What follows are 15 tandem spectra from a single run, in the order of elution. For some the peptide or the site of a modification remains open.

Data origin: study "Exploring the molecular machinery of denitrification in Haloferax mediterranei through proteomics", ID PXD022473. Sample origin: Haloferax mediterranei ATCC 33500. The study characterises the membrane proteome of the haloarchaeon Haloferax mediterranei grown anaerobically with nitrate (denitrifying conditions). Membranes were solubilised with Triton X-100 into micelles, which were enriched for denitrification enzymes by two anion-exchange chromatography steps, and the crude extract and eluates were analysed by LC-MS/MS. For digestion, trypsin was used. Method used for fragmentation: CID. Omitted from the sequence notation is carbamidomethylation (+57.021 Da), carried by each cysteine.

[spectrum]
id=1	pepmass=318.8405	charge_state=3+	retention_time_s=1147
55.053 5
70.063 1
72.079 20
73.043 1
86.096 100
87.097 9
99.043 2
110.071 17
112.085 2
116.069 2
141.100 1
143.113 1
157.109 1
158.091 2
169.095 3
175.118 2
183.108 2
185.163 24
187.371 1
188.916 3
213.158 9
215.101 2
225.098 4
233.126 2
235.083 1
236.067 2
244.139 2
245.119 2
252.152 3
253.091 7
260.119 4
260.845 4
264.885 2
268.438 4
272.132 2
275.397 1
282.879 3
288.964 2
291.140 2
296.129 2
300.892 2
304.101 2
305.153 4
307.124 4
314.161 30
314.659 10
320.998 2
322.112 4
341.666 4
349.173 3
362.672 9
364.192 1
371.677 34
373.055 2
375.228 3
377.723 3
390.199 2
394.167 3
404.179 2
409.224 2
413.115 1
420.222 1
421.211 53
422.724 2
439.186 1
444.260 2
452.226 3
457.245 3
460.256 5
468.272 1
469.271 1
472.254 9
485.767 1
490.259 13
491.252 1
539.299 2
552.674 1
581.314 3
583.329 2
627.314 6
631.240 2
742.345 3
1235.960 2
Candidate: LVDHS(fo)LSR - 85%
PTMs: formylation on S5; Explained intensity: 71%; Species: Haloferax mediterranei; Residues whose order the peaks leave open: L6-S7
Ion assignments: y1 (175.118); y3 (375.228); y4 (490.259); y5 (627.314); y5^2+ (314.161); y6 (742.345); y6^2+ (371.677); y7^2+ (421.211); b2 (213.158); b4^2+ (233.126); y1-H2O (157.109); y1-NH3 (158.091); y2-H2O (244.139); y2-NH3 (245.119); y4-H2O (472.254); y5-H2O^2+ (305.153); y6-H2O^2+ (362.672); a2 (185.163); int(VD) (215.101); int(DH-CO) (225.098); int(DH) (253.091); Imm-V (72.079); Imm-L/I (86.096); Imm-H (110.071); Imm-R-NH3 (112.085)

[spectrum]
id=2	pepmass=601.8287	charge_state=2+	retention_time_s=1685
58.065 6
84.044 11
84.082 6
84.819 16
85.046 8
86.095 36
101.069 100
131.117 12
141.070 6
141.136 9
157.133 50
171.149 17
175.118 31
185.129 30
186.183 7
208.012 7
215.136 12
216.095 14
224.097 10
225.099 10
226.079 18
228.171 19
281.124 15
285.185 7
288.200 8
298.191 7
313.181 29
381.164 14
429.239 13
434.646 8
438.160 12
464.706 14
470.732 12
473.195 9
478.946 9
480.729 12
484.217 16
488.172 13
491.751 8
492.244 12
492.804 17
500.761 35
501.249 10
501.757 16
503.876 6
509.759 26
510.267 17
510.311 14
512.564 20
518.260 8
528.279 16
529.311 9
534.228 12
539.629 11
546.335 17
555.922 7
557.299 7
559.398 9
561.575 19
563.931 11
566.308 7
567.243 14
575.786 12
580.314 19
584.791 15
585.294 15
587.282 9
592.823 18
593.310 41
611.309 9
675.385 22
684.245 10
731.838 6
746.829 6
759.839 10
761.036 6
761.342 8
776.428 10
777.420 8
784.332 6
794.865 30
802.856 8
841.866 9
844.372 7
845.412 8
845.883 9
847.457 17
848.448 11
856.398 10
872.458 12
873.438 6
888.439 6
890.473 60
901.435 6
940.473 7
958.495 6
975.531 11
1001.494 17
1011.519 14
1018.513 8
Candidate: ALQNTESK(carb)IR - 80%
Ion assignments: y1 (175.118); y2 (288.200); y4 (546.335); y5 (675.385); y6 (776.428); y7 (890.473); y8 (1018.513); y8^2+ (509.759); y9^2+ (566.308); b2 (185.129); b3 (313.181); b5 (528.279); y4-NH3 (529.311); y7-H2O (872.458); y7-NH3 (873.438); y8-NH3 (1001.494); y8-H2O^2+ (500.761); y8-NH3^2+ (501.249); y9-H2O^2+ (557.299); b5-H2O (510.267); b9-NH3 (1011.519); a2 (157.133); precursor-H2O^2+ (592.823); precursor-NH3^2+ (593.310); int(QNTE) (473.195); Imm-E-H2O (84.044); Imm-L/I (86.095); Imm-Q (101.069)

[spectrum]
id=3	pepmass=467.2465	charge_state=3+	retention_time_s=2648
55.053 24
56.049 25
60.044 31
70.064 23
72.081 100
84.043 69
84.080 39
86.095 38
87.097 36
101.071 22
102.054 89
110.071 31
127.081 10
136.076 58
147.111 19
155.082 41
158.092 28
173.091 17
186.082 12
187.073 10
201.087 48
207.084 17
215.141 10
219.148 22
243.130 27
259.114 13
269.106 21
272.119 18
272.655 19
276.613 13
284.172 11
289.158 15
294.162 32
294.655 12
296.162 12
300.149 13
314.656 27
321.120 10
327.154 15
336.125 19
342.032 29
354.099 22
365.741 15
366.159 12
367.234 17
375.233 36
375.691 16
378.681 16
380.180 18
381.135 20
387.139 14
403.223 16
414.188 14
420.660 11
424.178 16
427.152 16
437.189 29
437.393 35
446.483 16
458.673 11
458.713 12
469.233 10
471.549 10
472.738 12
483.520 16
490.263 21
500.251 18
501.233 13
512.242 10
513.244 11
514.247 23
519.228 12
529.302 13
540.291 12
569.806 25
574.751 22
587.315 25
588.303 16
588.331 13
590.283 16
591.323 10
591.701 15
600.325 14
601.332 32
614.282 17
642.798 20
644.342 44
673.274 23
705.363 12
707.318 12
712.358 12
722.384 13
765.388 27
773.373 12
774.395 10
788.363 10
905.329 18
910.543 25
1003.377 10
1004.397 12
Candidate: AELEALEGPDGKK(carb) - 65%; alternatively AELEALEGPDGK(carb)K - 25%
The site of the modification is ambiguous.
Species: Haloferax mediterranei
Ion assignments, assuming the first: y3 (375.233); y4 (490.263); y5 (587.315); y5^2+ (294.162); y6 (644.342); y7 (773.373); y11^2+ (600.325); b2 (201.087); b5 (514.247); y7-NH3^2+ (378.681); y11-H2O^2+ (591.323); b3-H2O (296.162); a2 (173.091); Imm-P (70.064); Imm-K-NH3 (84.080); Imm-L/I (86.095); Imm-E (102.054)

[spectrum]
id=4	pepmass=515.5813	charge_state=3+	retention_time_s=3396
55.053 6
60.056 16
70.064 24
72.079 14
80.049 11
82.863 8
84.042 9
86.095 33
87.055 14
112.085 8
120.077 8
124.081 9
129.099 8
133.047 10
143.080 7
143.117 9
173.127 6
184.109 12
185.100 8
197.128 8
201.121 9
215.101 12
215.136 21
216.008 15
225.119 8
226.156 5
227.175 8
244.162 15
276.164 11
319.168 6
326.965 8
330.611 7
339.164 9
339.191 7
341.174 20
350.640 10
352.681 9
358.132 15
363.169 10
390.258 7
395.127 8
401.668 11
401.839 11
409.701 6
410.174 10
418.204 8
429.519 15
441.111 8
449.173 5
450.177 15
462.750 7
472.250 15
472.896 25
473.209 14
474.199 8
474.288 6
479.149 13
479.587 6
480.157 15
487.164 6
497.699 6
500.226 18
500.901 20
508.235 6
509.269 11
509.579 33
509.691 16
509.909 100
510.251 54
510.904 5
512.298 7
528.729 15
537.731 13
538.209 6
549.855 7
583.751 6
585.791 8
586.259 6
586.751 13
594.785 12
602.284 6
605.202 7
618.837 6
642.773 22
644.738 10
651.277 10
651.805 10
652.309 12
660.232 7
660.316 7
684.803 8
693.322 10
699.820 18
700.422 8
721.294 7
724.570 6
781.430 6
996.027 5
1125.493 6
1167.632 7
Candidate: no peptide assigned

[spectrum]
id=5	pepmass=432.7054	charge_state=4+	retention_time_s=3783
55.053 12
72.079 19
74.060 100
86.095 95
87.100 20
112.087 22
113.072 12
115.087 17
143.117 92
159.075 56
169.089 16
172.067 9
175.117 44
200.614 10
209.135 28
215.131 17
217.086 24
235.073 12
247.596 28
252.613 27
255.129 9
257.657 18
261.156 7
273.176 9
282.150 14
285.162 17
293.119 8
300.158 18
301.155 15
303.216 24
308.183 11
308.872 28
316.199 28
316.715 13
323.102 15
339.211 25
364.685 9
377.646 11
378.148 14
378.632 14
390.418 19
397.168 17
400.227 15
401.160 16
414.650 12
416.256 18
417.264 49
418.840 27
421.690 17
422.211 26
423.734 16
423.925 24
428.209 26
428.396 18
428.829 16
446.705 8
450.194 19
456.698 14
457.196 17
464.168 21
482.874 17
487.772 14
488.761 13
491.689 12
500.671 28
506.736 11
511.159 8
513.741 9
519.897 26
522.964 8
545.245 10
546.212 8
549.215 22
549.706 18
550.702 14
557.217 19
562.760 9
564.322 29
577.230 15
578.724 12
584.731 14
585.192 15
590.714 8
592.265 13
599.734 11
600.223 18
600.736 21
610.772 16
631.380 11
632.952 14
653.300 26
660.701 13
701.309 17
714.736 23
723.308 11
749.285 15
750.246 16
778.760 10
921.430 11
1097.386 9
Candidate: AVLGDMELDDTLNKR plus a potassium ion in place of a proton (+37.956 Da), site not determined - 90%
Species: Haloferax mediterranei
Ion assignments: y1 (175.117); y2 (303.216); y3 (417.264); y3^2+ (209.135); y5 (631.380); y5^2+ (316.199); y7^2+ (450.194); y8^2+ (506.736); y13^3+ (519.897); y3-NH3 (400.227); y3-NH3^2+ (200.614); y9-NH3^2+ (562.760); a2 (143.117); precursor-H2O^4+ (428.209); Imm-V (72.079); Imm-T (74.060); Imm-L/I (86.095); Imm-R-NH3 (112.087)

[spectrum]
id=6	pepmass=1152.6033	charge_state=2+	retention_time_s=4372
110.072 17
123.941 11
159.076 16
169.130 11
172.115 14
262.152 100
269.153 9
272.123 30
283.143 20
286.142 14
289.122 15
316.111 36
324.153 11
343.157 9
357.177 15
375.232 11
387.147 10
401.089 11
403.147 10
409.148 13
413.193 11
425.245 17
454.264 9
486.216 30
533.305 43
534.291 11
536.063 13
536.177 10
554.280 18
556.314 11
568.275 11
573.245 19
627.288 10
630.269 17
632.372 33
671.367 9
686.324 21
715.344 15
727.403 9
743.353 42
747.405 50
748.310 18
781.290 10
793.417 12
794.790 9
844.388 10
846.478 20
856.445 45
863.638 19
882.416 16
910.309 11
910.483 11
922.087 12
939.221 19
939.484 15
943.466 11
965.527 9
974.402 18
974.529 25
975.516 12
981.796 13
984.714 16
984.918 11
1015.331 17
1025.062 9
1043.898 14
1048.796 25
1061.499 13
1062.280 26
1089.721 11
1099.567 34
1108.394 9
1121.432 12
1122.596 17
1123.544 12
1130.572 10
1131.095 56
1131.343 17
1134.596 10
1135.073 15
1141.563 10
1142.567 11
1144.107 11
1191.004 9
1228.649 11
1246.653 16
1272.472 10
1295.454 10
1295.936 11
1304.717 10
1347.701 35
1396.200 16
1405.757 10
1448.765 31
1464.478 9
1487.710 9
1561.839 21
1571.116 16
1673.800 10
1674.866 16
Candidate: AVDAESGLLTTTK(carb)QVDVGTISR - 90%
PTMs: carbamylation on K13; Explained intensity: 42%; Species: Haloferax mediterranei; Residues whose order the peaks leave open: A1-D3, T12-K13, G18-T19, S21-R22
Ion assignments: y2 (262.152); y3 (375.232); y5 (533.305); y6 (632.372); y7 (747.405); y8 (846.478); y9 (974.529); y11 (1246.653); y12 (1347.701); y13 (1448.765); y14 (1561.839); b3 (286.142); b4 (357.177); b5 (486.216); b6 (573.245); b7 (630.269); b8 (743.353); b9 (856.445); y11-H2O (1228.649); y18-H2O^2+ (965.527); b10-H2O (939.484); b12-H2O (1141.563); precursor-NH3^2+ (1144.107); int(DVG) (272.123); int(DAE) (316.111); int(QVD) (343.157); int(DAES) (403.147); b12-H2O isotope (1142.567)

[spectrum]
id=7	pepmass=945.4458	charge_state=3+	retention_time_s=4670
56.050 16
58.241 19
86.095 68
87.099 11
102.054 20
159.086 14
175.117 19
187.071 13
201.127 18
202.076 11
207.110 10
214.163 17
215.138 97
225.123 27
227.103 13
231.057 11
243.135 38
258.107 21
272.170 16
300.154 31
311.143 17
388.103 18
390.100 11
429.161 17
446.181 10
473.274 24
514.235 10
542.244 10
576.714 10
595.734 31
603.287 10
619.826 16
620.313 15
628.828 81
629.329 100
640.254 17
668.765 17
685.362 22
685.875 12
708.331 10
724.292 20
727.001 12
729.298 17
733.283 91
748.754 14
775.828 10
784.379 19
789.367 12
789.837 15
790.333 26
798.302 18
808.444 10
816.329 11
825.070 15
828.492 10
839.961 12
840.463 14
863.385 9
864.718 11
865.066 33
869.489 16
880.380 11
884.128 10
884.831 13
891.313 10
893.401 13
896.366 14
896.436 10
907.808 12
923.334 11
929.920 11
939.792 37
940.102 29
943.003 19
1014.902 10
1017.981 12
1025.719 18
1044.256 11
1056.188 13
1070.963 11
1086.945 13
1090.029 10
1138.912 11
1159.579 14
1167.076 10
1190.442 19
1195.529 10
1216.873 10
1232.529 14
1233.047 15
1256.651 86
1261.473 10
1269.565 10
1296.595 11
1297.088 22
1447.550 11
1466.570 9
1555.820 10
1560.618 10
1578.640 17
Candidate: ELGAGDDAADEAAAGEIPESDIEIVAQR with a sodium ion in place of a proton (+21.982 Da) (unlocalised) - 40%
Ion assignments: y1 (175.117); y4 (473.274); y7 (828.492); y10 (1159.579); y11 (1256.651); y11^2+ (628.828); y12^2+ (685.362); y14 (1555.820); y19^2+ (1017.981); y26^2+ (1296.595); b2 (243.135); b3 (300.154); b8 (729.298); b17 (1578.640); y11-H2O^2+ (619.826); y11-NH3^2+ (620.313); y23-NH3^2+ (1195.529); b2-H2O (225.123); b7-H2O (640.254); b13-H2O (1190.442); b14-H2O (1261.473); b16-H2O (1447.550); b17-H2O (1560.618); a1 (102.054); a2 (215.138); int(DAA) (258.107); int(PESD) (429.161); int(PESDI) (542.244); Imm-L/I (86.095); Imm-L/I isotope (87.099); y11^2+ isotope (629.329); y26^2+ isotope (1297.088)

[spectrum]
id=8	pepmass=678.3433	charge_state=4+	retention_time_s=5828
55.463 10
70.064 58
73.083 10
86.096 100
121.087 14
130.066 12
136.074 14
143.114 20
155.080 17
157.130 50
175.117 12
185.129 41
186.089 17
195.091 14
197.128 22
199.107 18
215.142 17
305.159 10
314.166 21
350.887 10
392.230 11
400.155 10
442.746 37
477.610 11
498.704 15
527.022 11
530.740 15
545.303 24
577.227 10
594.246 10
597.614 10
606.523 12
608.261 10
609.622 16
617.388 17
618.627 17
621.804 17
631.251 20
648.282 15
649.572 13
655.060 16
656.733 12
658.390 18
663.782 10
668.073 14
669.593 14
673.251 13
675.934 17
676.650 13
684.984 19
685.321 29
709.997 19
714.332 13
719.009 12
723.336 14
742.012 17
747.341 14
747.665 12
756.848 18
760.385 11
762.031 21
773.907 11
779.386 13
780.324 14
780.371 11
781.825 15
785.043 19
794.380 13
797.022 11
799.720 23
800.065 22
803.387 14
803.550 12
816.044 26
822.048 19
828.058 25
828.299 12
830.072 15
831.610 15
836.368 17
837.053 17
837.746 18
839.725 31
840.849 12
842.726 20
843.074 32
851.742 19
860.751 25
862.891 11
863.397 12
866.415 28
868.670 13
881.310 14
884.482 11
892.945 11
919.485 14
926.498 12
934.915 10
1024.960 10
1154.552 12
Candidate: LAELLDRDEVSIEGFTPELGLAER and a potassium ion in place of a proton (+37.956 Da), position not fixed by the fragments - 40%
Ion assignments: y1 (175.117); y5 (545.303); y6 (658.390); y8 (884.482); y8^2+ (442.746); y16^2+ (892.945); y20^3+ (762.031); y21^3+ (799.720); y22^3+ (842.726); y23^3+ (866.415); b2 (185.129); b3 (314.166); b8 (926.498); b15^2+ (863.397); Imm-P (70.064); Imm-L/I (86.096)

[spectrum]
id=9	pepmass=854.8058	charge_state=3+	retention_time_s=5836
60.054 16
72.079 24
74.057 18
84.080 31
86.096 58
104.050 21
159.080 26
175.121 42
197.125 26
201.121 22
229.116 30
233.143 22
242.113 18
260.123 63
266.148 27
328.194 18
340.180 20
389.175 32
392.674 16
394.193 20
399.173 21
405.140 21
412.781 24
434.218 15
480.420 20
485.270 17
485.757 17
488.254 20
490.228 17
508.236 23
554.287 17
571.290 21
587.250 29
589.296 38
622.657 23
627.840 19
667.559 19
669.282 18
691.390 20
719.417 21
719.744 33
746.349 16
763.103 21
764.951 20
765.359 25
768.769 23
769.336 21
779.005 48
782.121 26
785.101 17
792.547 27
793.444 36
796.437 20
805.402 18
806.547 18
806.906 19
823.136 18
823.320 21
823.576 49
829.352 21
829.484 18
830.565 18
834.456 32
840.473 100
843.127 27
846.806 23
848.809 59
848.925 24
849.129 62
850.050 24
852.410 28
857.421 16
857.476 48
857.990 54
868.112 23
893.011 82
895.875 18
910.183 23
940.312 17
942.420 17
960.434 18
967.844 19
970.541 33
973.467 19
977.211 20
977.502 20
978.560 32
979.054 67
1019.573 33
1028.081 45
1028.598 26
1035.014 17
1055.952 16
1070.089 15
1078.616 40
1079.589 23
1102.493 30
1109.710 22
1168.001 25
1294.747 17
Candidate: TGTFTVK(carb)AGAGPHGEEGVPLLIVLR - 40%
Ion assignments: y1 (175.121); y7 (823.576); y14^2+ (764.951); y15^2+ (793.444); y17^2+ (857.476); y18^2+ (893.011); y19^2+ (978.560); y20^2+ (1028.081); y21^2+ (1078.616); b3 (260.123); b5 (508.236); b10 (977.502); y7-NH3 (806.547); y20-NH3^2+ (1019.573); y21-NH3^2+ (1070.089); b3-H2O (242.113); b4-H2O (389.175); b5-H2O (490.228); b6-H2O (589.296); b22-H2O^2+ (1079.589); precursor-H2O^3+ (848.809); precursor-NH3^3+ (849.129); Imm-V (72.079); Imm-L/I (86.096); y19^2+ isotope (979.054)

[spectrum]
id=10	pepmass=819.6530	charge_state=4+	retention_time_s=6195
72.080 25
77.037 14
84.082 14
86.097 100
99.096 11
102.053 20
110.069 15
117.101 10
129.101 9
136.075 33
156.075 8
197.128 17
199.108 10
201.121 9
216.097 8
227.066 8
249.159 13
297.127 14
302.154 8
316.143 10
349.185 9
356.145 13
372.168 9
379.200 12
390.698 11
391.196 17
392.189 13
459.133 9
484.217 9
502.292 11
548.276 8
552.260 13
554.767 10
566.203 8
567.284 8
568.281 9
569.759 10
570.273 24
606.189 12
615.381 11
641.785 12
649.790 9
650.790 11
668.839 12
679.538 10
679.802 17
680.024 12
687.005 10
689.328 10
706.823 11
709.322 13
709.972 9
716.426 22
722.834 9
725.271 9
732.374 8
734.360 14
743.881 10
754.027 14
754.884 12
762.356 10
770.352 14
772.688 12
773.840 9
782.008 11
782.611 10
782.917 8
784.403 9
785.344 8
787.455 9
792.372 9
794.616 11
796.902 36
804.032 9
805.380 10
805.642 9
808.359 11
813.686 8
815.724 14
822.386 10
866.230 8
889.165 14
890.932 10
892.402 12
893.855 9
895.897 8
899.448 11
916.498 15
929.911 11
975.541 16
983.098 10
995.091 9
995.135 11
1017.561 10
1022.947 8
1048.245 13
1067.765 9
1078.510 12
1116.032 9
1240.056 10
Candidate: LYNSAKPYDMDIQYSPEELTEATLEVVR with an M+1 precursor - 85%
PTMs: none; Explained intensity: 28%; Species: Haloferax mediterranei; Residues whose order the peaks leave open: L1-N3, S4-D11, I12-Q13, Y14-L19, E25-R28
Ion assignments: y4 (502.292); y5 (615.381); y6 (716.426); y7 (787.455); y8 (916.498); y9 (1017.561); b3 (391.196); b11^2+ (649.790); b13^2+ (770.352); b7-NH3^2+ (379.200); a2 (249.159); int(PEE) (356.145); int(PEELT) (570.273); Imm-V (72.080); Imm-L/I (86.097); Imm-E (102.053); Imm-Y (136.075)

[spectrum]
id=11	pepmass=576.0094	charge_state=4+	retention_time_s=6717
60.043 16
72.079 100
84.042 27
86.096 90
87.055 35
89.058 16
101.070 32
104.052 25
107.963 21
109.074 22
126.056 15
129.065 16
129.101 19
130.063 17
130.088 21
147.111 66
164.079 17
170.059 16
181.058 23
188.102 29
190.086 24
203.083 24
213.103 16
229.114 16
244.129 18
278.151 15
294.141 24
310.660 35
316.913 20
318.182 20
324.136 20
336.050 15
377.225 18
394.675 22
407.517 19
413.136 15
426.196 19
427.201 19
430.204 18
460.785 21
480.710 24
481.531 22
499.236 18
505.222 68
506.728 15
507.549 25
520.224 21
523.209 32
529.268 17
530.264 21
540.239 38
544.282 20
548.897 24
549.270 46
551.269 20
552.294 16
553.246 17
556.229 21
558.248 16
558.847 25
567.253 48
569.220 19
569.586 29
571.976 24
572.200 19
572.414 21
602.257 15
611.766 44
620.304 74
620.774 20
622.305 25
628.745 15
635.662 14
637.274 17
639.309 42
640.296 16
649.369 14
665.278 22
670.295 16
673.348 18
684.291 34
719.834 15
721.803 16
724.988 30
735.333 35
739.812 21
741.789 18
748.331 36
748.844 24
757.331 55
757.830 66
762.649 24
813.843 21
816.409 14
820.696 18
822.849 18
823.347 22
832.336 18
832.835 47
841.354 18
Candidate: QSLDNVMAILDEAGADAGDVMK plus a calcium ion in place of two protons (+37.947 Da), site not determined - 90%
Species: Haloferax mediterranei
Ion assignments: y1 (147.111); y2 (278.151); y3 (377.225); y5 (549.270); y6 (620.304); y6^2+ (310.660); y7 (735.333); y13^2+ (665.278); y14^2+ (721.803); y15^2+ (757.331); y16^2+ (822.849); b5 (558.248); y1-H2O (129.101); y1-NH3 (130.088); y15-H2O^2+ (748.331); y16-H2O^2+ (813.843); b4-H2O (426.196); b5-H2O (540.239); b6-H2O (639.309); b6-NH3 (640.296); a1 (101.070); a2 (188.102); Imm-S (60.043); Imm-V (72.079); Imm-L/I (86.096); Imm-N (87.055); Imm-M (104.052); y15^2+ isotope (757.830); y16^2+ isotope (823.347)

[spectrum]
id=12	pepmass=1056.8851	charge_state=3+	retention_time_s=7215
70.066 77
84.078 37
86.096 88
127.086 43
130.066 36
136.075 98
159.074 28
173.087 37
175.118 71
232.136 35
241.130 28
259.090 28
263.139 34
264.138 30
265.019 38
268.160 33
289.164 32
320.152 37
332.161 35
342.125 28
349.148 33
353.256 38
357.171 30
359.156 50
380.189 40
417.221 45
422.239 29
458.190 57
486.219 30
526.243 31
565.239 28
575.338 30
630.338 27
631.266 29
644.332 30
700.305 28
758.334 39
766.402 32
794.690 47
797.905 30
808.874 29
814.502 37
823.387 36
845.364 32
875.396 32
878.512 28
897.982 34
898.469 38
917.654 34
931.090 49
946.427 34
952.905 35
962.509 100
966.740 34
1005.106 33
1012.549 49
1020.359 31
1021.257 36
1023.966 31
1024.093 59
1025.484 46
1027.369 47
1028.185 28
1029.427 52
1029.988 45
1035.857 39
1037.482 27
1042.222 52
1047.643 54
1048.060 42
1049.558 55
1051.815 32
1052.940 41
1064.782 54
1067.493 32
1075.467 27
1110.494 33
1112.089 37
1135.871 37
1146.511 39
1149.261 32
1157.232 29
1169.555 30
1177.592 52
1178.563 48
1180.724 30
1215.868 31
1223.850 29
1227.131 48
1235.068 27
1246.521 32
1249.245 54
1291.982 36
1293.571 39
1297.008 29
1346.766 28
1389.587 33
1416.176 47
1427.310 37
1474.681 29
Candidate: unassigned

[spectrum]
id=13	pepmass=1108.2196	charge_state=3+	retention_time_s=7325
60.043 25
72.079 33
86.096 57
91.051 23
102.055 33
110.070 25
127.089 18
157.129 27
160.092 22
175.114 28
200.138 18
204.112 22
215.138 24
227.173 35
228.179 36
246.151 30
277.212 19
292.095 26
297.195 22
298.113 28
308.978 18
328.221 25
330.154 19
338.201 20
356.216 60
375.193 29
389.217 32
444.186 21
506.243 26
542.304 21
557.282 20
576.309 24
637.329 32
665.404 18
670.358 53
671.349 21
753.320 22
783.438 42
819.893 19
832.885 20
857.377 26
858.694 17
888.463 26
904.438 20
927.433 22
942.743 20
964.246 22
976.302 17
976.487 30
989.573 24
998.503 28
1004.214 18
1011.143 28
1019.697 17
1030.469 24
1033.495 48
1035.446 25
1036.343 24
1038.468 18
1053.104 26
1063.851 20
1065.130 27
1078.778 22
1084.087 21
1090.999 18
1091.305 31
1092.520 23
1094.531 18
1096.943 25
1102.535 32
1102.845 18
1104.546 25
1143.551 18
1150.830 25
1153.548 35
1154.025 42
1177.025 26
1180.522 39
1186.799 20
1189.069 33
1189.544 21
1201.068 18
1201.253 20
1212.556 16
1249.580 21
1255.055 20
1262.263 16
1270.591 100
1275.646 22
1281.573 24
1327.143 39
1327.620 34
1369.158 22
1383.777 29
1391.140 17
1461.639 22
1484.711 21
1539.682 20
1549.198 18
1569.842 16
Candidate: LIEWQIYAPTLESDLALANIAQDEFGHAR, carrying a calcium ion in place of two protons (+37.947 Da) at an undetermined site - 40%
Ion assignments: y2 (246.151); y9 (1030.469); y10 (1143.551); y21^2+ (1153.548); y22^2+ (1189.069); y23^2+ (1270.591); y24^2+ (1327.143); y25^2+ (1391.140); b2 (227.173); b3 (356.216); b4 (542.304); b5 (670.358); b6 (783.438); y22-NH3^2+ (1180.522); b3-H2O (338.201); a3 (328.221); precursor-NH3^3+ (1102.535); int(EWQ) (444.186); Imm-S (60.043); Imm-L/I (86.096); Imm-E (102.055); Imm-H (110.070)

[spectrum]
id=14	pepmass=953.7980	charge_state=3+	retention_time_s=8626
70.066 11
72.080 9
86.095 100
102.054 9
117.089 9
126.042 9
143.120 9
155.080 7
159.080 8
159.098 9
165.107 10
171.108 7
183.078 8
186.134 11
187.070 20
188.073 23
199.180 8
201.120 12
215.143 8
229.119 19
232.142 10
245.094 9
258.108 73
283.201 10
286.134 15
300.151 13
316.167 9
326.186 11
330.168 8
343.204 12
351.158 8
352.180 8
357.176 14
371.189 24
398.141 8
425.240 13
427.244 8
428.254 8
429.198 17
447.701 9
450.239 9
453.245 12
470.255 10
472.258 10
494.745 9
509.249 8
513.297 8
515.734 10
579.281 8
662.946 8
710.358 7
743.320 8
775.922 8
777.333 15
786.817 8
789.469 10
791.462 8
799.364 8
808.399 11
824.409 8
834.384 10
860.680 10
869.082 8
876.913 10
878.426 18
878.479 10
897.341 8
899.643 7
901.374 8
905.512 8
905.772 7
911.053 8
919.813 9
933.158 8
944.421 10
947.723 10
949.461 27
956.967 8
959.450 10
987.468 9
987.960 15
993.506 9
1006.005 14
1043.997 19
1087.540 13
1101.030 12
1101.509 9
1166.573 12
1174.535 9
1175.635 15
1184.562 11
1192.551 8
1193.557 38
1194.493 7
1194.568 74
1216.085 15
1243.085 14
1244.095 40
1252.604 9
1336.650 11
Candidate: IDEAADAYEELLESIILAAEVETAMK, carrying a sodium ion in place of a proton (+21.982 Da) at an undetermined site - 40%
Ion assignments: y4 (450.239); y5 (579.281); y8 (878.426); y9 (949.461); y11 (1175.635); y18^2+ (1006.005); y19^2+ (1087.540); y22^2+ (1216.085); b2 (229.119); b4 (429.198); y23-NH3^2+ (1243.085); a2 (201.120); a3 (330.168); int(AAD) (258.108); int(AAEV) (371.189); Imm-V (72.080); Imm-L/I (86.095); Imm-E (102.054)

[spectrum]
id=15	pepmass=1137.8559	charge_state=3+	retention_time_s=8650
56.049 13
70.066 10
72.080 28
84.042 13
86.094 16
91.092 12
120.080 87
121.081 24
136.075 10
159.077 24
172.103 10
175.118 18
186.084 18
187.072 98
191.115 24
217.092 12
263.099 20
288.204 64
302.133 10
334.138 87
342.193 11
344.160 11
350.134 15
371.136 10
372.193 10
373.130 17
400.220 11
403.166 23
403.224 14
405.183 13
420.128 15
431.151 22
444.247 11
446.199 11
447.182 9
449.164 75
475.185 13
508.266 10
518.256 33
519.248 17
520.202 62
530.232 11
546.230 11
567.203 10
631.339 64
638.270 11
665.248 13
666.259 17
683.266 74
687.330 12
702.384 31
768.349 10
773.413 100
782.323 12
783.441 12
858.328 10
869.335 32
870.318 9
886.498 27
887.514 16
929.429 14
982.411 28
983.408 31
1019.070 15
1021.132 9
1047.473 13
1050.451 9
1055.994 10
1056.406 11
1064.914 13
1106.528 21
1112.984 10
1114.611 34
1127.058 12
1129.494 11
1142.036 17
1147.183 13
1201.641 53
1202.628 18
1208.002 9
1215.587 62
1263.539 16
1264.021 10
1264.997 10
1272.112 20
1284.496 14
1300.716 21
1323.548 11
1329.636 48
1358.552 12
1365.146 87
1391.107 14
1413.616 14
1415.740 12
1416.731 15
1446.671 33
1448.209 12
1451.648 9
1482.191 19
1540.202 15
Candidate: DAFDAYADIFATDVAEMQDVSDLLAAIDDLR with a sodium ion in place of a proton (+21.982 Da) (unlocalised) - 90%
Species: Haloferax mediterranei
Ion assignments: y1 (175.118); y2 (288.204); y3 (403.224); y4 (518.256); y5 (631.339); y6 (702.384); y7 (773.413); y8 (886.498); y10 (1114.611); y11 (1201.641); y12 (1300.716); y13 (1415.740); y19^2+ (1055.994); y20^2+ (1106.528); y21^2+ (1142.036); y22^2+ (1215.587); y23^2+ (1272.112); y24^2+ (1329.636); y25^2+ (1365.146); y26^2+ (1446.671); y27^2+ (1482.191); b2 (187.072); b3 (334.138); b4 (449.164); b5 (520.202); b6 (683.266); b8 (869.335); b9 (982.411); b10 (1129.494); y19-NH3^2+ (1047.473); b4-H2O (431.151); b6-H2O (665.248); a2 (159.077); int(DVS) (302.133); int(DAY) (350.134); Imm-V (72.080); Imm-L/I (86.094); Imm-F (120.080); Imm-Y (136.075); b9 isotope (983.408)